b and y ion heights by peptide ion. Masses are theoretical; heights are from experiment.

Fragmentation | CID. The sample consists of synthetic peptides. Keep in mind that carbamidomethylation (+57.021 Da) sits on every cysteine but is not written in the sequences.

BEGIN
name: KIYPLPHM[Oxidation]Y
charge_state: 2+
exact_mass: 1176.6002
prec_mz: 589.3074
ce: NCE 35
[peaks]
182.081;1% <y(1)+>
242.186;8% <b(2)+>
308.197;1% <b(5)++>
329.117;17% <y(2)+>
338.660;3% <y(5)++>
387.186;21% <y(6)++>
405.250;32% <b(3)+>
425.253;21% <b(7)++>
466.175;6% <y(3)+>
468.718;8% <y(7)++>
498.770;55% <b(8)++>
502.302;7% <b(4)+>
525.260;1% <y(8)++>
563.228;63% <y(4)+>
615.386;46% <b(5)+>
676.312;4% <y(5)+>
712.439;5% <b(6)+>
773.365;100% <y(6)+>
849.498;31% <b(7)+>
936.428;60% <y(7)+>
996.534;1% <b(8)+>
1049.512;27% <y(8)+>
END

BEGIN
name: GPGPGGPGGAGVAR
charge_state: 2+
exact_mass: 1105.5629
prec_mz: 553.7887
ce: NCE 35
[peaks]
155.081;1% <b(2)+>
175.119;2% <y(1)+>
212.103;5% <b(3)+>
246.156;5% <y(2)+>
294.167;1% <y(7)++>
309.156;2% <b(4)+>
342.693;6% <y(8)++>
345.224;1% <y(3)+>
366.177;14% <b(5)+>
371.204;4% <y(9)++>
399.714;1% <y(10)++>
402.246;9% <y(4)+>
423.199;20% <b(6)+>
448.241;100% <y(11)++>
473.283;5% <y(5)+>
476.752;73% <y(12)++>
520.251;1% <b(7)+>
525.278;22% <y(13)++>
530.305;12% <y(6)+>
577.273;1% <b(8)+>
587.326;6% <y(7)+>
634.294;1% <b(9)+>
684.379;73% <y(8)+>
705.331;1% <b(10)+>
741.400;31% <y(9)+>
762.353;1% <b(11)+>
798.422;16% <y(10)+>
861.421;3% <b(12)+>
895.474;12% <y(11)+>
932.458;3% <b(13)+>
952.496;22% <y(12)+>
END

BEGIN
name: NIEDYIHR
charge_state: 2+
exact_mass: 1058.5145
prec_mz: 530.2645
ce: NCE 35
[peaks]
175.119;5% <y(1)+>
228.134;16% <b(2)+>
312.178;12% <y(2)+>
352.180;1% <y(5)++>
357.177;7% <b(3)+>
416.701;9% <y(6)++>
425.262;9% <y(3)+>
443.209;1% <b(7)++>
472.204;5% <b(4)+>
473.243;15% <y(7)++>
588.325;17% <y(4)+>
635.267;3% <b(5)+>
703.352;31% <y(5)+>
748.351;3% <b(6)+>
832.395;100% <y(6)+>
885.410;8% <b(7)+>
945.479;1% <y(7)+>
END

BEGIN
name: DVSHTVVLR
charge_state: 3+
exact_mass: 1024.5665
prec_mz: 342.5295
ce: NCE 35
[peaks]
144.605;1% <y(2)++>
175.119;2% <y(1)+>
194.139;1% <y(3)++>
215.103;14% <b(2)+>
220.100;1% <b(4)++>
270.624;1% <b(5)++>
288.203;3% <y(2)+>
294.197;1% <y(5)++>
302.135;1% <b(3)+>
320.158;3% <b(6)++>
362.727;1% <y(6)++>
369.693;1% <b(7)++>
387.271;6% <y(3)+>
406.243;100% <y(7)++>
426.235;1% <b(8)++>
439.194;1% <b(4)+>
455.777;1% <y(8)++>
486.340;1% <y(4)+>
540.241;1% <b(5)+>
587.388;1% <y(5)+>
639.310;1% <b(6)+>
738.378;1% <b(7)+>
END

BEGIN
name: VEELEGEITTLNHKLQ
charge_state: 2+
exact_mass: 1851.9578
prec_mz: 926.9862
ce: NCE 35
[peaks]
260.160;1% <y(2)+>
358.161;10% <b(3)+>
388.255;12% <y(3)+>
471.245;8% <b(4)+>
477.772;1% <y(8)++>
525.314;14% <y(4)+>
534.314;1% <y(9)++>
600.288;9% <b(5)+>
627.346;6% <y(11)++>
639.357;27% <y(5)+>
657.309;5% <b(6)+>
691.867;7% <y(12)++>
733.362;1% <b(13)++>
748.409;19% <y(13)++>
752.441;16% <y(6)+>
786.352;21% <b(7)+>
797.410;8% <b(14)++>
812.931;29% <y(14)++>
853.489;100% <y(7)+>
853.952;100% <b(15)++>
877.452;7% <y(15)++>
899.436;24% <b(8)+>
954.537;53% <y(8)+>
1000.483;6% <b(9)+>
1067.621;39% <y(9)+>
1101.531;3% <b(10)+>
1196.663;17% <y(10)+>
1214.615;4% <b(11)+>
1253.685;57% <y(11)+>
1328.658;3% <b(12)+>
1382.727;19% <y(12)+>
1465.717;12% <b(13)+>
1495.812;6% <y(13)+>
1593.812;9% <b(14)+>
1624.854;2% <y(14)+>
1706.896;1% <b(15)+>
1753.897;1% <y(15)+>
END

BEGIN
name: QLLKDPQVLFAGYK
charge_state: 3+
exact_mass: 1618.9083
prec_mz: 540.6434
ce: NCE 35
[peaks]
155.592;1% <y(2)++>
219.621;1% <y(4)++>
242.150;6% <b(2)+>
242.168;6% <b(4)++>
293.155;3% <y(5)++>
299.682;1% <b(5)++>
310.176;4% <y(2)+>
348.208;5% <b(6)++>
349.697;19% <y(6)++>
355.234;2% <b(3)+>
367.198;13% <y(3)+>
399.231;9% <y(7)++>
412.237;6% <b(7)++>
438.235;29% <y(4)+>
461.771;8% <b(8)++>
463.261;1% <y(8)++>
483.329;2% <b(4)+>
511.787;2% <y(9)++>
518.313;9% <b(9)++>
585.303;85% <y(5)+>
591.848;2% <b(10)++>
598.356;4% <b(5)+>
627.366;2% <b(11)++>
633.348;15% <y(11)++>
655.877;2% <b(12)++>
689.890;47% <y(12)++>
695.409;9% <b(6)+>
698.387;100% <y(6)+>
737.409;6% <b(13)++>
797.456;48% <y(7)+>
823.467;1% <b(7)+>
922.536;1% <b(8)+>
925.514;2% <y(8)+>
1022.567;4% <y(9)+>
1035.620;1% <b(9)+>
1137.594;2% <y(10)+>
1182.688;1% <b(10)+>
1491.857;1% <y(13)+>
END

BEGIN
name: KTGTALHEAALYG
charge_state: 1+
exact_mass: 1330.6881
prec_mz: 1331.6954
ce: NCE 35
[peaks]
388.219;1% <b(4)+>
423.224;1% <y(4)+>
459.256;1% <b(5)+>
494.261;1% <y(5)+>
572.340;1% <b(6)+>
623.304;1% <y(6)+>
709.399;7% <b(7)+>
760.362;6% <y(7)+>
838.442;13% <b(8)+>
873.446;3% <y(8)+>
909.479;13% <b(9)+>
944.484;2% <y(9)+>
980.516;30% <b(10)+>
1045.531;1% <y(10)+>
1093.600;81% <b(11)+>
1102.553;4% <y(11)+>
1203.600;7% <y(12)+>
1256.663;100% <b(12)+>
END

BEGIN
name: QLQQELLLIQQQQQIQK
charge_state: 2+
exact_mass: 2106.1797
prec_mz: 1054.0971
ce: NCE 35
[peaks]
370.208;2% <b(3)+>
388.255;6% <y(3)+>
498.267;4% <b(4)+>
516.314;8% <y(4)+>
571.320;1% <y(9)++>
627.310;7% <b(5)+>
644.373;9% <y(5)+>
684.404;1% <y(11)++>
740.394;7% <b(6)+>
772.431;14% <y(6)+>
805.467;1% <y(13)++>
853.478;17% <b(7)+>
869.497;1% <y(14)++>
900.490;27% <y(7)+>
966.562;34% <b(8)+>
990.068;1% <y(16)++>
1028.548;100% <y(8)+>
1079.646;33% <b(9)+>
1141.632;63% <y(9)+>
1207.704;7% <b(10)+>
1254.716;48% <y(10)+>
1335.763;7% <b(11)+>
1367.801;20% <y(11)+>
1463.822;7% <b(12)+>
1480.885;9% <y(12)+>
1591.880;7% <b(13)+>
1609.927;3% <y(13)+>
1719.939;7% <b(14)+>
1737.986;2% <y(14)+>
1833.023;7% <b(15)+>
1866.044;1% <y(15)+>
1961.081;1% <b(16)+>
1979.128;1% <y(16)+>
END

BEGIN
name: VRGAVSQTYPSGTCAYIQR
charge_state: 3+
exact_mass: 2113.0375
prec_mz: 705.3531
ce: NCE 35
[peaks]
242.156;1% <b(5)++>
256.177;1% <b(2)+>
285.672;1% <b(6)++>
290.166;3% <y(4)++>
303.178;4% <y(2)+>
313.198;1% <b(3)+>
349.701;1% <b(7)++>
384.235;3% <b(4)+>
400.225;8% <b(8)++>
405.700;2% <y(6)++>
416.262;10% <y(3)+>
456.224;4% <y(7)++>
481.756;23% <b(9)++>
483.304;6% <b(5)+>
528.251;4% <y(9)++>
530.283;5% <b(10)++>
573.799;9% <b(11)++>
576.777;100% <y(10)++>
579.325;10% <y(4)+>
602.309;8% <b(12)++>
650.362;8% <y(5)+>
652.833;8% <b(13)++>
658.309;6% <y(11)++>
698.394;7% <b(7)+>
708.832;1% <y(12)++>
768.367;4% <b(15)++>
799.442;10% <b(8)+>
810.393;6% <y(6)+>
816.378;3% <y(14)++>
849.899;9% <b(16)++>
901.431;1% <y(16)++>
906.441;6% <b(17)++>
911.440;4% <y(7)+>
962.505;52% <b(9)+>
968.462;8% <y(8)+>
970.470;9% <b(18)++>
1007.992;1% <y(18)++>
1055.494;2% <y(9)+>
1059.558;1% <b(10)+>
1146.590;2% <b(11)+>
1152.547;49% <y(10)+>
1203.612;1% <b(12)+>
1315.610;2% <y(11)+>
END